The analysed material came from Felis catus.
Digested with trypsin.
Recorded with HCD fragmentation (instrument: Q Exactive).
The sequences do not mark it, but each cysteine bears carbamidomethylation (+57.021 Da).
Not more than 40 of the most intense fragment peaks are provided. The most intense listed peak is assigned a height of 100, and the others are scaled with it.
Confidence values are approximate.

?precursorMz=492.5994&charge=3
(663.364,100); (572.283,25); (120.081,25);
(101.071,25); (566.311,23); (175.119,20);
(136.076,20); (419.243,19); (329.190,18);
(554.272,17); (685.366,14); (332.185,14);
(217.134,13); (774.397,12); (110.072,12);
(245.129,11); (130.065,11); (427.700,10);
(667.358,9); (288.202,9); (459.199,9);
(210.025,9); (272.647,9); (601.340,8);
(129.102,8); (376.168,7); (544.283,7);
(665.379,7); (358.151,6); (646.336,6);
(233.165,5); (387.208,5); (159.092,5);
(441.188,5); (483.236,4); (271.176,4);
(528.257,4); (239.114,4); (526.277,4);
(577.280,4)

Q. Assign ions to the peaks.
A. {"y5": 663.364, "b5": 572.283, "Imm-F": 120.081, "Imm-Q": 101.071, "y4": 566.311, "y1": 175.119, "Imm-Y": 136.076, "y3": 419.243, "b5-18": 554.272, "b6": 685.366, "y5^2": 332.185, "internal-PF-28": 217.134, "y6-17": 774.397, "Imm-H": 110.072, "internal-PF": 245.129, "b6-18": 667.358, "y2": 288.202, "b4": 459.199, "internal-PFM": 376.168, "b3": 358.151, "y5-17": 646.336, "b4-18": 441.188, "y2-17": 271.176, "internal-HT": 239.114}

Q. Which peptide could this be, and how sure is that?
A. {"YGHTLIQPFMIR": 0.99}

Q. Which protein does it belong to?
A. Myeloperoxidase (MPO, A0ABI7ZAM4), residues 475 to 486 (other genes whose proteins hold it: 1).

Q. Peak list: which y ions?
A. y1, y2, y3, y4 and y5.

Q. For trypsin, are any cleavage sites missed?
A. No missed cleavages.

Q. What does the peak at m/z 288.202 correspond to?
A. m/z 288.202 is y2: the last 2 residues (IR), charge 1+.